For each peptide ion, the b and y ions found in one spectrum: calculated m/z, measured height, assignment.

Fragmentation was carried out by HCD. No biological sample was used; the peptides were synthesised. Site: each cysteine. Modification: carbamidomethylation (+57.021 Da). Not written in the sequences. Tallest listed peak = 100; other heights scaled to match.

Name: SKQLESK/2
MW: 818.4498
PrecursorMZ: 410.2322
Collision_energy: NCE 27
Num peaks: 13
147.113 25 y1
216.134 53 b2
234.145 64 y2
293.663 1 b5²⁺
344.193 20 b3
363.187 15 y3
366.716 25 y6²⁺
457.277 6 b4
476.271 35 y4
586.320 41 b5
604.330 100 y5
673.352 5 b6
732.425 3 y6

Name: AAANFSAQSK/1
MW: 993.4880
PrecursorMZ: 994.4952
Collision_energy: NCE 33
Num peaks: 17
143.081 10 b2
147.113 5 y1
214.119 13 b3
234.145 32 y2
328.162 38 b4
362.203 51 y3
433.241 85 y4
475.230 44 b5
520.273 100 y5
562.262 29 b6
633.299 28 b7
667.341 51 y6
761.358 17 b8
781.384 33 y7
848.390 9 b9
852.421 31 y8
923.458 6 y9

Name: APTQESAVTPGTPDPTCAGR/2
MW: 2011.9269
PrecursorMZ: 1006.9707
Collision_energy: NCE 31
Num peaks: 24
169.097 4 b2
175.119 4 y1
232.140 2 y2
270.145 4 b3
303.178 3 y3
398.203 8 b4
463.208 3 y4
527.246 13 b5
614.278 9 b6
615.283 4 y12²⁺
661.309 100 y6
685.315 14 b7
784.384 13 b8
873.388 21 y8
885.431 8 b9
1031.458 9 y10
1128.510 92 y11
1140.553 3 b12
1229.558 47 y12
1328.626 21 y13
1399.663 7 y14
1486.695 17 y15
1615.738 6 y16
1844.844 3 y18

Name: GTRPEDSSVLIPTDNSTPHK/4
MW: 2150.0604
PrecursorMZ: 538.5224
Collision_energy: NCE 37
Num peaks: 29
147.113 10 y1
159.076 2 b2
284.172 12 y2
315.178 12 b3
328.654 1 b6²⁺
332.830 2 y9³⁺
342.177 1 y6²⁺
372.170 3 b7²⁺
381.224 48 y3
399.691 1 y7²⁺
415.686 6 b8²⁺
450.215 5 y8²⁺
465.220 3 b9²⁺
482.272 4 y4
498.741 100 y9²⁺
541.273 10 b5
555.283 7 y10²⁺
569.304 6 y5
656.300 36 b6
683.347 14 y6
743.332 13 b7
798.374 23 y7
830.364 46 b8
899.422 37 y8
929.432 36 b9
996.474 41 y9
1042.516 19 b10
1109.559 1 y10
1155.600 1 b11

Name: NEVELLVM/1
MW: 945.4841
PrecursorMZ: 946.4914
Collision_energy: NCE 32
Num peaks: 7
244.093 76 b2
249.127 9 y2
343.161 79 b3
472.204 100 b4
585.288 60 b5
698.372 24 b6
797.440 4 b7

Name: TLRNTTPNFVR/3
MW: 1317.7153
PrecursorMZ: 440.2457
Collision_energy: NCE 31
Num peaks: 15
175.119 12 y1
215.139 4 b2
274.187 5 y2
293.669 4 b5²⁺
316.679 29 y5²⁺
371.240 3 b3
421.256 14 y3
485.283 8 b4
535.299 26 y4
552.799 5 y9²⁺
586.331 16 b5
609.341 2 y10²⁺
632.352 100 y5
687.378 13 b6
733.399 1 y6

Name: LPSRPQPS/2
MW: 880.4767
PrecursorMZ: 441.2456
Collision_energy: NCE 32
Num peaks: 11
203.103 61 y2
211.144 5 b2
340.198 4 b6²⁺
384.704 55 y7²⁺
428.214 4 y4
454.277 4 b4
551.330 1 b5
584.315 7 y5
671.347 57 y6
679.389 27 b6
768.400 100 y7

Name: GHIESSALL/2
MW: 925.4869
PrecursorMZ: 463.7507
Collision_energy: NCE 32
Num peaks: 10
132.102 100 y1
195.088 56 b2
245.186 29 y2
308.172 51 b3
398.203 2 b8²⁺
437.214 36 b4
524.246 20 b5
611.278 24 b6
682.315 84 b7
795.400 16 b8

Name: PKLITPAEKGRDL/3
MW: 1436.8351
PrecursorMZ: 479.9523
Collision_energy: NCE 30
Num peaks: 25
132.102 2 y1
226.155 40 b2
247.129 2 y2
294.677 6 y5²⁺
325.715 3 b6²⁺
339.239 17 b3
359.198 3 y6²⁺
361.234 2 b7²⁺
394.717 3 y7²⁺
443.243 85 y8²⁺
452.323 4 b4
460.251 24 y4
493.767 61 y9²⁺
550.309 36 y10²⁺
553.371 6 b5
588.346 17 y5
606.851 100 y11²⁺
670.898 49 y12²⁺
717.389 13 y6
721.461 2 b7
788.426 9 y7
850.503 2 b8
885.479 38 y8
986.527 15 y9
1099.611 3 y10